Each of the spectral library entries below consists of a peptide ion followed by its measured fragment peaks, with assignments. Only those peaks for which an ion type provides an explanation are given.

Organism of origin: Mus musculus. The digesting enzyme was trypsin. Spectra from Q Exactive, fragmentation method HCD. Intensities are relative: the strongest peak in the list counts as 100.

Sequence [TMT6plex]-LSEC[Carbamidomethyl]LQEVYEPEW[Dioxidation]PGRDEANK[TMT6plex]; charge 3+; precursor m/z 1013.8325
136.076=10 <imm. Y>;230.170=100 <intact tag>;
258.109=5 <int QE>;315.260=17 <a1>;
343.255=25 <b1>;376.276=16 <y1>;
430.287=12 <b2>;445.173=7 <int PEW[Dioxidation]>;
490.319=9 <y2>;531.335=7 <a3>;
558.303=14 <y8^2>;559.332=17 <b3>;
561.357=13 <y3>;658.826=48 <y9-NH3^2>;
667.339=6 <y9^2>;667.841=7 <y9^2 13C>;
672.389=5 <y4-H2O>;690.400=14 <y4>;
719.360=24 <b4>;780.387=31 <y11^2>;
805.427=7 <y5>;832.444=14 <b5>;
960.502=16 <b6>;1089.546=21 <b7>;
1115.605=5 <y8>;1188.615=11 <b8>;
1316.642=5 <y9-NH3>;1351.681=5 <b9>;
1480.719=8 <b10>;1481.724=8 <b10 13C>;
1559.766=5 <y11>;1560.767=7 <y11 13C>
Conf.: fairly high

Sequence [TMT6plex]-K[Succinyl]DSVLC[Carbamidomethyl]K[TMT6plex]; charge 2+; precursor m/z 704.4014
230.171=100 <intact tag>;376.276=28 <y1>;
458.282=11 <b1>;536.307=21 <y2>;
573.309=25 <b2>;649.392=18 <y3>;
660.340=11 <b3>;731.415=9 <a4>;
759.408=14 <b4>;835.492=18 <y5>;
872.494=8 <b5>
Conf.: fairly high